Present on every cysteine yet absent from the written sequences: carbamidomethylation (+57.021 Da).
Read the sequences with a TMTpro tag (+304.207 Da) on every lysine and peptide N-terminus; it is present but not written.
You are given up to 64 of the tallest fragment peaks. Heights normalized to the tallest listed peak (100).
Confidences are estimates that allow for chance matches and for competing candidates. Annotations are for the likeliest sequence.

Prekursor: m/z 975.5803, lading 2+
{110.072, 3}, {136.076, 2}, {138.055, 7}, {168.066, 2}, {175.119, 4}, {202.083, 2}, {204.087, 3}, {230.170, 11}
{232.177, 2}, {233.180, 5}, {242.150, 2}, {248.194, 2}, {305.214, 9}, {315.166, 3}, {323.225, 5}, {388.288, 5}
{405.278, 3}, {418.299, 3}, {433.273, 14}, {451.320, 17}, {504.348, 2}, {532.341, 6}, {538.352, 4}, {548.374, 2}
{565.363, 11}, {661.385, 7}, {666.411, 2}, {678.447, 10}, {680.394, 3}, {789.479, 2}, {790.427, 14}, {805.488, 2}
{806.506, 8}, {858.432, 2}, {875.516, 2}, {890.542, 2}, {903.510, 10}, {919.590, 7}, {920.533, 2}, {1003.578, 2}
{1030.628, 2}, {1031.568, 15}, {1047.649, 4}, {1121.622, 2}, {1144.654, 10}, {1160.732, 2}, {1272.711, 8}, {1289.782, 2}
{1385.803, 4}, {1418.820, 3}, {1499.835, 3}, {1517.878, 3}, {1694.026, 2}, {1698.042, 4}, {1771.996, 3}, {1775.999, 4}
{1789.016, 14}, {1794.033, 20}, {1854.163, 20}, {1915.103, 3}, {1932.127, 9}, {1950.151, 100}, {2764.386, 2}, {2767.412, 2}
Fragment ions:
cleaved tag 305.214
a_1 405.278
b_1 433.273
y_1 451.320
a_2 504.348
b_2 532.341
y_2 565.363
b_3 661.385
y_3 678.447
y_4-17 789.479
b_4 790.427
y_4 806.506
a_5 875.516
b_5 903.510
y_5 919.590
a_6 1003.578
y_6-17 1030.628
b_6 1031.568
y_6 1047.649
b_7 1144.654
y_7 1160.732
b_8 1272.711
y_8 1289.782
b_9 1385.803
y_9 1418.820
b_10 1499.835
y_10 1517.878
parent 1950.151
Putative IDs:
1. QVEELQLQLNK, probability 99%
Elemental formula: C74[13C]14H150N18[15N]4O26
Intensity explained: 63%
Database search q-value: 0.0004

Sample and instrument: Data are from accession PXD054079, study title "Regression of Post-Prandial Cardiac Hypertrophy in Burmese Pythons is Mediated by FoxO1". Organism of origin: Python bivittatus. Conditions of this sample: material: heart ventricle tissue; mixed: pooled feeding timepoints (TMT multiplex). The sample was digested using trypsin. Instrument: Q Exactive HF-X. Fragment m/z values are singly charged equivalents where a charge could be assigned, and as recorded otherwise.